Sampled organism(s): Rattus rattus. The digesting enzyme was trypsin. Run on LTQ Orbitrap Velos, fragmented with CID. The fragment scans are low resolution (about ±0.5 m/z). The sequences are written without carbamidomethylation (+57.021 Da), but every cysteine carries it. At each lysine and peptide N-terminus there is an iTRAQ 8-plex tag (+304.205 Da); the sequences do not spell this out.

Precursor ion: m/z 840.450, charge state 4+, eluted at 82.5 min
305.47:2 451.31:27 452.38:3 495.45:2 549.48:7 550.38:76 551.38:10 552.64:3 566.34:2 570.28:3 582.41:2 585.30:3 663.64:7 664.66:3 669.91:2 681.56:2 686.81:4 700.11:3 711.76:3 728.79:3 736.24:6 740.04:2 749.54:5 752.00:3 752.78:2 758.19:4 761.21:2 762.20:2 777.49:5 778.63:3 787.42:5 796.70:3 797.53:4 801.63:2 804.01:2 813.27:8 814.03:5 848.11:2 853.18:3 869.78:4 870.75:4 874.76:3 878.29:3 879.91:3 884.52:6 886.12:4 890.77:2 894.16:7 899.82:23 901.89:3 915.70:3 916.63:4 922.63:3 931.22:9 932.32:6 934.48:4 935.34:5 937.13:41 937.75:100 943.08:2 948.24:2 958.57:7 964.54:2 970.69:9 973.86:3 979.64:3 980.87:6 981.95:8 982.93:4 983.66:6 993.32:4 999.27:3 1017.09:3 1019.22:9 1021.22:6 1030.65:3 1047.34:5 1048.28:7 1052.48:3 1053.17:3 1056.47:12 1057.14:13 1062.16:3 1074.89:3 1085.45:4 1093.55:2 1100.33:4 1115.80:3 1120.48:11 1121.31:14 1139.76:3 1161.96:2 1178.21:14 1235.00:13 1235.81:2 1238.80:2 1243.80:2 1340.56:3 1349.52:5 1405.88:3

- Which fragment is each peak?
  451.31 is y1, 452.38 is y1 M+1, 550.38 is y2, 551.38 is y2 M+1, 777.49 is y4, 778.63 is y4 M+1, 970.69 is y15-H2O++, 1056.47 is b15++, 1120.48 is b17++, 1178.21 is b18++, 1235.00 is b19++

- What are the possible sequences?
  SLEEFNDVYLVTHLM[Oxidation]GADLNNIVK [0.99]